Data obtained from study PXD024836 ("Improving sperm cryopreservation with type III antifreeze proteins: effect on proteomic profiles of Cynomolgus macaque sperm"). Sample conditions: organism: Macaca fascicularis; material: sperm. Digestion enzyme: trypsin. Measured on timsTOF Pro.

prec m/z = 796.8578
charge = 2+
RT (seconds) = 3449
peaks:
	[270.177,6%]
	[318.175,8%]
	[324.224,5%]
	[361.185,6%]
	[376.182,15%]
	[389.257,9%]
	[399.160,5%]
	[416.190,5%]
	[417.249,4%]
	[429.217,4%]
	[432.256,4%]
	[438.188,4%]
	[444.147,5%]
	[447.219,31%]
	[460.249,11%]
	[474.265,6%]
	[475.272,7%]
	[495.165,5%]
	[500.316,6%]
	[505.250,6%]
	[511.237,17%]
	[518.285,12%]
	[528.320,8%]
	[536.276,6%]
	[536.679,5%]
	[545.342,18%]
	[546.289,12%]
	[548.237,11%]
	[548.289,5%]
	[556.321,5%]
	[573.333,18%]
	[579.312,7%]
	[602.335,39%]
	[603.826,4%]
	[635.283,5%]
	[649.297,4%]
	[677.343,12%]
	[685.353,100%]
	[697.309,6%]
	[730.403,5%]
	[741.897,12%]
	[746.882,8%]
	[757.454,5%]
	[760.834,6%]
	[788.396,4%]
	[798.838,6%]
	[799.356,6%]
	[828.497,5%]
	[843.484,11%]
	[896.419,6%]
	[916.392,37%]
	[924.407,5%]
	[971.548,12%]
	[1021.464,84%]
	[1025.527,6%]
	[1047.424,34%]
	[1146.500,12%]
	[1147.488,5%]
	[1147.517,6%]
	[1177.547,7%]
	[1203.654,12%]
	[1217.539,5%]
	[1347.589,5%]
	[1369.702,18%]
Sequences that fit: {"FVEAVMGYC(+57.02)DVFR": "90%"}
Chemical formula: C72H105N17O20S2
Calculated mass: 1591.7163 Da
Mass error: -9.6 ppm
Intensity explained: 22%
Backbone bonds with an ion: 5 of 12
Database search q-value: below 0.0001
Precursor neutral mass: 1591.701 Da
Residues the ladder does not order: F1-E3, G7-C9, D10-R13
Peak assignments:
| m/z | ion |
|---|---|
| 536.276 | y4 |
| 916.392 | y7 |
| 1047.424 | y8 |
| 1146.500 | y9 |
| 1217.539 | y10 |
| 376.182 | b3 |
| 447.219 | b4 |
| 546.289 | b5 |
| 677.343 | b6 |
| 429.217 | b4-H2O |
Likely interfering peptide: GVLFGVPGAFTPGC(+57.02)SK (2+, m/z 797.40): b4 417.249, b5 474.265, b6 573.333, y6 649.297, y10 1021.464